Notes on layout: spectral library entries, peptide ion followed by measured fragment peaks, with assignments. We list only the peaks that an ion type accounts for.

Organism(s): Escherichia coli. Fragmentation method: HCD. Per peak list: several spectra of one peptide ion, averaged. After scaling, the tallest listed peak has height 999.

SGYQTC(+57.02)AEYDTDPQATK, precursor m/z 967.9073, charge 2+
[129.103, 60] <y_1-H2O>
[130.087, 37] <y_1-NH3>
[136.076, 659] <Imm-Y>
[147.113, 68] <y_1>
[193.097, 29] <internal GY-CO>
[212.103, 72] <internal QT-H2O>
[213.087, 33] <internal DP>
[221.092, 32] <internal GY>
[226.119, 92] <internal PQ>
[230.114, 58] <internal QT>
[232.075, 19] <internal C(+57.02)A>
[248.161, 87] <y_2>
[262.086, 41] <internal TC(+57.02)>
[292.129, 184] <internal YQ>
[297.156, 85] <internal PQA>
[308.124, 180] <b_3>
[319.198, 135] <y_3>
[333.125, 23] <internal TC(+57.02)A>
[349.152, 29] <internal GYQ>
[361.118, 37] <internal C(+57.02)AE>
[398.204, 54] <internal PQAT>
[436.183, 73] <b_4>
[462.166, 21] <internal TC(+57.02)AE>
[519.221, 73] <b_5-H2O>
[526.298, 57] <y_5-H2O>
[527.294, 29] <y_5-H2O isotope>
[537.231, 62] <b_5>
[544.309, 999] <y_5>
[659.341, 59] <y_6>
[679.249, 29] <b_6-H2O>
[760.385, 107] <y_7>
[805.344, 36] <y_14-H2O 2+>
[875.415, 171] <y_8>
[1038.477, 191] <y_9>
[1149.513, 33] <y_10-H2O>
[1167.517, 122] <y_10>
[1238.554, 150] <y_11>
[1398.582, 109] <y_12>
[1499.633, 118] <y_13>
Est. probability: 99%

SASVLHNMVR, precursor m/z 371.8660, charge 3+
[110.072, 344] <Imm-H>
[131.082, 999] <a_2>
[158.093, 55] <y_1-NH3>
[159.077, 273] <b_2>
[159.113, 520] <internal SV-CO>
[175.119, 349] <y_1>
[187.108, 204] <internal SV>
[223.155, 57] <internal LH-CO>
[240.134, 87] <internal ASV-H2O>
[246.091, 34] <internal NM>
[251.150, 139] <internal LH>
[252.109, 77] <internal HN>
[257.161, 42] <y_2-NH3>
[258.145, 43] <internal ASV>
[274.187, 56] <y_2>
[328.668, 570] <y_5 2+>
[365.193, 34] <internal LHN>
[385.210, 217] <y_6 2+>
[405.228, 115] <y_3>
[434.744, 36] <y_7 2+>
[478.260, 89] <y_8 2+>
[502.243, 68] <y_4-NH3>
[519.270, 595] <y_4>
[639.303, 49] <y_5-NH3>
[656.329, 581] <y_5>
[769.413, 372] <y_6>
Est. probability: 99%